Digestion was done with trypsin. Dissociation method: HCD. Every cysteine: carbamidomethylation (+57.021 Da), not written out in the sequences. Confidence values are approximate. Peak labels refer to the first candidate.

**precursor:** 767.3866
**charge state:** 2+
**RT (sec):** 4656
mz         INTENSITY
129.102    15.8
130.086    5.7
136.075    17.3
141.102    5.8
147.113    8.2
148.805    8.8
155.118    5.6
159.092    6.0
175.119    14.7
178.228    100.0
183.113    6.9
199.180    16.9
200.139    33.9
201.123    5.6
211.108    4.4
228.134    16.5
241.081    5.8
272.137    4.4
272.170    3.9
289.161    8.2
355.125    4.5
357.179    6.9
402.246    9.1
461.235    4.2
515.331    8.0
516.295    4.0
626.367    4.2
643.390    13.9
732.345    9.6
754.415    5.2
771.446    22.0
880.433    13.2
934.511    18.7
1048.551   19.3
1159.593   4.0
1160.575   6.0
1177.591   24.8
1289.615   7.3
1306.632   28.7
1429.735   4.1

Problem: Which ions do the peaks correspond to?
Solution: imm Y 136.075, y1 175.119, a2 200.139, b2-NH3 211.108, b2 228.134, y2-NH3 272.137, y2 289.161, b3 357.179, y3 402.246, y4 515.331, y5-NH3 626.367, y5 643.390, y6-NH3 754.415, y6 771.446, y7 934.511, y8 1048.551, y9-H2O 1159.593, y9-NH3 1160.575, y9 1177.591, y10-NH3 1289.615, y10 1306.632

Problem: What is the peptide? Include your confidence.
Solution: NLEENYQQLINR [0.99]